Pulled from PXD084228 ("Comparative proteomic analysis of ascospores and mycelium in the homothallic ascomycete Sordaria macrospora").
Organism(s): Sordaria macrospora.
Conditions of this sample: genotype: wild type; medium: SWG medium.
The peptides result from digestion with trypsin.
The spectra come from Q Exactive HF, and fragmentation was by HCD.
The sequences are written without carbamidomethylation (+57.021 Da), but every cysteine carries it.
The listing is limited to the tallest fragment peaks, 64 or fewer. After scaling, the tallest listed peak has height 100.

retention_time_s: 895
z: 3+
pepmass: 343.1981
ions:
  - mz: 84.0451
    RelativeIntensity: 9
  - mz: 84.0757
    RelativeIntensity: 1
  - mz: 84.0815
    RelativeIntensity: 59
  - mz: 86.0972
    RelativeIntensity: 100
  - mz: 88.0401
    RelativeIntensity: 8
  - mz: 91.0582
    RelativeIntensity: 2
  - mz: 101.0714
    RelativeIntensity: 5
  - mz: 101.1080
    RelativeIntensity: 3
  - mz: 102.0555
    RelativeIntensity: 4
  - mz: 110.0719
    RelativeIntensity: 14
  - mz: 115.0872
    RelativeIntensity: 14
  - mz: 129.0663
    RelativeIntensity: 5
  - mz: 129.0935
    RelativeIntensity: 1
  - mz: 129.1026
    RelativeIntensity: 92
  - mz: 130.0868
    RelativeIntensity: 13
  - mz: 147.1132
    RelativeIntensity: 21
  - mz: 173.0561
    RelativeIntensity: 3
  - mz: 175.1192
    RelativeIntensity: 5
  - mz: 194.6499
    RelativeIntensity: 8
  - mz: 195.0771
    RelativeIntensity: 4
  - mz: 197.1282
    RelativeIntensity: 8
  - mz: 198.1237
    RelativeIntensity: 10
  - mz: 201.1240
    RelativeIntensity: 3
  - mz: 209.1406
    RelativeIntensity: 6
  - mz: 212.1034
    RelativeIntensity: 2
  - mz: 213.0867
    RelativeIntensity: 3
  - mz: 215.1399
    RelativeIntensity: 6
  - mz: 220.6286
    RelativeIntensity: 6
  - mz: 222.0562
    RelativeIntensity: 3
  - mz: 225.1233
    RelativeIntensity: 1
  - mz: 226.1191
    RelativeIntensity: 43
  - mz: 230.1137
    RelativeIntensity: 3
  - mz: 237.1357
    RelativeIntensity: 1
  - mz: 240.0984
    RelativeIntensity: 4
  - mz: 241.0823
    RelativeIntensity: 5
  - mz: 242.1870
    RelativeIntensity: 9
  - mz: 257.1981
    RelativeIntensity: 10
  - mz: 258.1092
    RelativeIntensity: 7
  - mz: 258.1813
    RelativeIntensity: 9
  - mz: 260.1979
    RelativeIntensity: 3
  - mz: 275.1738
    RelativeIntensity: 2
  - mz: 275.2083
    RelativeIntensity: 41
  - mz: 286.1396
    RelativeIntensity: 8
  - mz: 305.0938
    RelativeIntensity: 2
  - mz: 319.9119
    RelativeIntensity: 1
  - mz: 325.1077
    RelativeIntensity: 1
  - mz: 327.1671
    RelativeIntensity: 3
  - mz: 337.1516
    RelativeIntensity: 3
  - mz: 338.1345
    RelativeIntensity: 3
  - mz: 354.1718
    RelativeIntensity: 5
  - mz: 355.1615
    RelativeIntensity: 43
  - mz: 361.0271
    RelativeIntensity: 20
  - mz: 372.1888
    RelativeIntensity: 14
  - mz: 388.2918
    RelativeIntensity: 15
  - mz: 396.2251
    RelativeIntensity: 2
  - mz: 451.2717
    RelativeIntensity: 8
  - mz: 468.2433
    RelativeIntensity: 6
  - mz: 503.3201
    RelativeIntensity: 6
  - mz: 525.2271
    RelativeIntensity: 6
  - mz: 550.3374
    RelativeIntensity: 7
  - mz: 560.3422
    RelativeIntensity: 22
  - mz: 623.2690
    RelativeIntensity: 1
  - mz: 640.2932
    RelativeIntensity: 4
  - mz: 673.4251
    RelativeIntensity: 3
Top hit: PQEIGDIKK
Confidence: high, 99%
Calculated monoisotopic mass: 1026.5710 Da; Precursor mass error: +1.5 ppm; Share of listed intensity explained: 78%; Protein match: 60S ribosomal protein L38 (SMACR_03089, A0A8S8ZGZ8); Measured neutral mass: 1026.572 Da
Identified fragments: 84.0451 Imm-E-H2O, 84.0815 Imm-K-NH3, 86.0972 Imm-L/I, 88.0401 Imm-D, 101.0714 Imm-Q, 101.1080 Imm-K, 102.0555 Imm-E, 129.1026 y(1)-H2O, 130.0868 y(1)-NH3, 147.1132 y(1), 173.0561 internal-GD, 194.6499 y(3) 2+, 198.1237 a(2), 226.1191 b(2), 230.1137 internal-QE-CO, 240.0984 internal-QE-H2O, 242.1870 internal-IK, 257.1981 y(2)-H2O, 258.1092 internal-QE, 258.1813 y(2)-NH3, 275.2083 y(2), 286.1396 internal-IGD, 327.1671 a(3), 337.1516 b(3)-H2O, 338.1345 b(3)-NH3, 355.1615 b(3), 388.2918 y(3), 468.2433 b(4), 503.3201 y(4), 560.3422 y(5), 623.2690 b(6)-NH3, 640.2932 b(6), 673.4251 y(6)